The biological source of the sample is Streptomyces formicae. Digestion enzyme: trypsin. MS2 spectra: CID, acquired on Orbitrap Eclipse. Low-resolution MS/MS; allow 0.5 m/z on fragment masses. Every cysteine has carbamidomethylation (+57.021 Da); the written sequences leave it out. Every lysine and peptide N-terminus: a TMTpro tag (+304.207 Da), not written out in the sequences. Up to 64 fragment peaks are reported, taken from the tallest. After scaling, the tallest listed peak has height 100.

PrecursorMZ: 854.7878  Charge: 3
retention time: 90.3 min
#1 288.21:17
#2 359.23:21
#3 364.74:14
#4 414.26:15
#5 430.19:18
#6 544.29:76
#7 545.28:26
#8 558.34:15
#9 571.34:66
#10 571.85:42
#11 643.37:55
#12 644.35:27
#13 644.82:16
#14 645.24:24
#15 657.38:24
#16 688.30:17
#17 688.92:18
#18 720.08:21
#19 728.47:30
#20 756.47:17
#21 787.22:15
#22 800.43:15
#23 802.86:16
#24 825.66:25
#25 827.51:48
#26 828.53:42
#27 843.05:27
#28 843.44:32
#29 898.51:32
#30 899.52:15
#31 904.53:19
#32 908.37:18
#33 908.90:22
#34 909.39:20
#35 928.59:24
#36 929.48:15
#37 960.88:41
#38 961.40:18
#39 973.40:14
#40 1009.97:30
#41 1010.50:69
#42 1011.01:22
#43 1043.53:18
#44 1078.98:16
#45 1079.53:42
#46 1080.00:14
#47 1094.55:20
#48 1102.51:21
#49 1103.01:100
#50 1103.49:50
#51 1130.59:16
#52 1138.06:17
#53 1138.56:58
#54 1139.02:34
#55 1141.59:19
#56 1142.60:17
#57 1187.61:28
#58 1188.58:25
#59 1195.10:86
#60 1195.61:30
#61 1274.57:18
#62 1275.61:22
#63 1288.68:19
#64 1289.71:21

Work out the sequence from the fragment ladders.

Precursor (3+) at m/z 854.7878: neutral mass 2561.342 Da.

y series, read from the C-terminus, starting from water plus a proton (19.018):
y2 288.21: +269.19 = maybe L/I + R; order not shown
y3 359.23: +71.02 = A
y4 430.19: +70.96 = A
y5 544.29: +114.10 = N
y6 643.37: +99.08 = V
y7 756.47: +113.10 = L/I
y9 928.59: +172.12 = maybe A + T, or D + G; order not shown
y10 1043.53: +114.94 = D
y11 1130.59: +87.06 = S
y12 1187.61: +57.02 = G
y13 1274.57: +86.96 = S
Taking the last y ion from MH+ leaves 1287.78 = unidentified residues

b series read N-terminus first; origin at a proton (1.007):
b 558.34: +557.33 = maybe P + R, after taking off the terminal +304.21; order not shown
b 657.38: +99.04 = V
b 728.47: +71.09 = A
b 827.51: +99.04 = V
b 898.51: +71.00 = A
b 1141.59: +243.08 = maybe D + Q, or E + N, or G + W, or R + S; order not shown
b 1288.68: +147.09 = F

What the steps support is [557.33]VAVA[243.08]FSGSD[172.12]LVNAA[269.19]; they leave the rest open. L stands for leucine or isoleucine, which have the same mass.

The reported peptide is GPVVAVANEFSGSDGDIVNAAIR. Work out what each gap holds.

The gap of 557.33 is (+304.21)-GPV, calculated 557.350.
The gap of 243.08 is NE, calculated 243.086.
The gap of 172.12 is GD, calculated 172.048.
The gap of 269.19 is IR, calculated 269.185.
The peptide's calculated mass is 2561.341 Da.

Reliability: 99%
Ions assigned: 288.21 is y2, 359.23 is y3, 430.19 is y4, 544.29 is y5, 643.37 is y6, 756.47 is y7, 928.59 is y9, 1043.53 is y10, 1130.59 is y11, 1187.61 is y12, 1274.57 is y13, 558.34 is b3, 657.38 is b4, 728.47 is b5, 827.51 is b6, 898.51 is b7, 1141.59 is b9, 571.34 is b9++, 1288.68 is b10, 688.30 is b11++, 960.88 is b17++, 1010.50 is b18++, 1103.01 is b20++, 1138.56 is b21++, 1195.10 is b22++, 545.28 is y5 iso1, 644.35 is y6 iso1, 899.52 is b7 iso1, 929.48 is y9 iso1, 1142.60 is b9 iso1, 1188.58 is y12 iso1